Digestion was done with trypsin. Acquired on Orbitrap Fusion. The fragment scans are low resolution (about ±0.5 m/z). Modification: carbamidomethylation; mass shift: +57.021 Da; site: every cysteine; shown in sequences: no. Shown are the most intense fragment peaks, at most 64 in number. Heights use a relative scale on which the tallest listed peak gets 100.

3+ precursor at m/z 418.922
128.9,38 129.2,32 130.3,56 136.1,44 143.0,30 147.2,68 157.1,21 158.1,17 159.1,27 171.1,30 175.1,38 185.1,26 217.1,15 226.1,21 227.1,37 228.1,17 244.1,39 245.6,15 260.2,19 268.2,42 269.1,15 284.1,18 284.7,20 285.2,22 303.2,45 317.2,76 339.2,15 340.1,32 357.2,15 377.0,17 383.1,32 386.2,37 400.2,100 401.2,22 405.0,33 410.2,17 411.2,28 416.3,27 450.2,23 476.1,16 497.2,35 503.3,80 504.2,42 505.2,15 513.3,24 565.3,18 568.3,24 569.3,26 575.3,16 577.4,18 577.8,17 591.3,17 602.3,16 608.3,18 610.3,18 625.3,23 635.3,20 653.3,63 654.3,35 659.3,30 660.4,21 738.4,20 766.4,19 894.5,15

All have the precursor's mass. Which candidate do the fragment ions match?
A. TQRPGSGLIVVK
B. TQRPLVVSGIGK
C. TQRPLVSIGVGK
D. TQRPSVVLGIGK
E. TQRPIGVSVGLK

Selected: E, TQRPIGVSVGLK. The matched b and y ions number 5 for A, 7 for B, 6 for C, 8 for D and 14 for E.

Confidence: 99%
Labelled peaks:
y1: 147.2
y2: 260.2
y3: 317.2
y3 2+: 159.1
y4: 416.3
y5: 503.3
y6: 602.3
y7: 659.3
y10 2+: 513.3
y11 2+: 577.4
b3: 386.2
b6: 653.3
b6-H2O: 635.3
b8-H2O 2+: 411.2
a5 or y11-H2O 2+: 568.3
b6 isotope: 654.3